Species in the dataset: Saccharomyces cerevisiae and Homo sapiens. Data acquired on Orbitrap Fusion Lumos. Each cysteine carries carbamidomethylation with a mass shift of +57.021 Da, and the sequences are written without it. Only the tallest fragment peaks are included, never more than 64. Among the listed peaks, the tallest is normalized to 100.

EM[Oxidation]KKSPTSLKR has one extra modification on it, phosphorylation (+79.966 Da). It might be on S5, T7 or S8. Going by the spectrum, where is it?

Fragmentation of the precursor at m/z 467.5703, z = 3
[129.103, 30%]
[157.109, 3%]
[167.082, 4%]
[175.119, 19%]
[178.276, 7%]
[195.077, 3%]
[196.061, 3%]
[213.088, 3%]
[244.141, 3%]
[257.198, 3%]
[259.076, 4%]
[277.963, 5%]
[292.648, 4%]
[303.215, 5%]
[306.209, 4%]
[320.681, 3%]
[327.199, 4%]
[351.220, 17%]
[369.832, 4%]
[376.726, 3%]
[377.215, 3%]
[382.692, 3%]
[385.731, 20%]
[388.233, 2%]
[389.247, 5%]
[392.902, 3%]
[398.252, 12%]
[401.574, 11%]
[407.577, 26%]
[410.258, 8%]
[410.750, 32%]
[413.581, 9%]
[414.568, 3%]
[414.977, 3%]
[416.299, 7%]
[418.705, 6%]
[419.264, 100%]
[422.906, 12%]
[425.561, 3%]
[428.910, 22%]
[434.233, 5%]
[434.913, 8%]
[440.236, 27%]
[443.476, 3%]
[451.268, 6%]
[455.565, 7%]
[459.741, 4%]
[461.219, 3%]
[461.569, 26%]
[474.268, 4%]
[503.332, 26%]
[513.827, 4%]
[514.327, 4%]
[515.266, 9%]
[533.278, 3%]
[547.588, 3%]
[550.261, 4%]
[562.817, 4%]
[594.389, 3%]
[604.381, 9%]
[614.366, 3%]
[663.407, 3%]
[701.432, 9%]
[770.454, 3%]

The observation of y6 2+ at 351.220, y5 at 604.381 and y6 at 701.432 is consistent with S5 and inconsistent with T7. The signal assigned to y6 2+ at 351.220, y4 at 503.332 and y5 at 604.381 is compatible with S5 and not with S8. Site = S5; peptide = EM[Oxidation]KKS[Phospho]PTSLKR.

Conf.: 99%
Identified fragments: 175.119 y1; 303.215 y2; 416.299 y3; 503.332 y4; 604.381 y5; 701.432 y6; 351.220 y6 2+; 562.817 y9 2+; 533.278 b4; 157.109 y1-H2O; 770.454 y7-H3PO4; 385.731 y7-H3PO4 2+; 513.827 y9-H3PO4 2+; 213.088 b2-CH4SO; 259.076 b2-H2O; 515.266 b4-H2O; 434.913 p-H3PO4 3+; 461.569 p-H2O 3+; 514.327 y9-H3PO4 2+ iso1